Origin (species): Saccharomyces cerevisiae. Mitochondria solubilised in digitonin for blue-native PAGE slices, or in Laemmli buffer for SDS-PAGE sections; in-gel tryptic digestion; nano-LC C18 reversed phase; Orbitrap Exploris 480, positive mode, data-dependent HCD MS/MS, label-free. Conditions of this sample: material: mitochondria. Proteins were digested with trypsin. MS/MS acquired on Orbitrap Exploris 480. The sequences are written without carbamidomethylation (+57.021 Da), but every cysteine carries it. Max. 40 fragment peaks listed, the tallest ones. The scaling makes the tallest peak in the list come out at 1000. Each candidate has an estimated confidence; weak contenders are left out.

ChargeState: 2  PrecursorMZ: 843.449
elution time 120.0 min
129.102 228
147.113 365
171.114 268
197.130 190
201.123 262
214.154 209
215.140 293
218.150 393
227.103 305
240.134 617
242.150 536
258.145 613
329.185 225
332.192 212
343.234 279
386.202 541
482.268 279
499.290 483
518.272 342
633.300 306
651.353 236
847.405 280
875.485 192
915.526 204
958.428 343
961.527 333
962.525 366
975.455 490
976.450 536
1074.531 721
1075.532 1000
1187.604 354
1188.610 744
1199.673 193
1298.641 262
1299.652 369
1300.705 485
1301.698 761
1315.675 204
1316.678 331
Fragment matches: y1-H2O 129.102; y1 147.113; b2 171.114; y2-NH3 201.123; int(LQ-CO) 214.154; y2 218.150; b3-H2O 240.134; int(LQ) 242.150; b3 258.145; int(SLQ) 329.185; y3 332.192; int(GSLQ) 386.202; b5-NH3 482.268; b5 499.290; y4 518.272; y5 633.300; y7 847.405; y8-NH3 958.428; y8 975.455; y8 M+1 976.450; y9 1074.531; y10 1187.604; y11-NH3 1298.641; y11-NH3 M+1 1299.652; y11 1315.675
Sequence: LGSLQIVQDVDWNAK (99%)
Mods: none | Theoretical neutral mass: 1684.8784 Da | Explained intensity: 61% | Cleavages seen: 12 of 14 | Species: Saccharomyces cerevisiae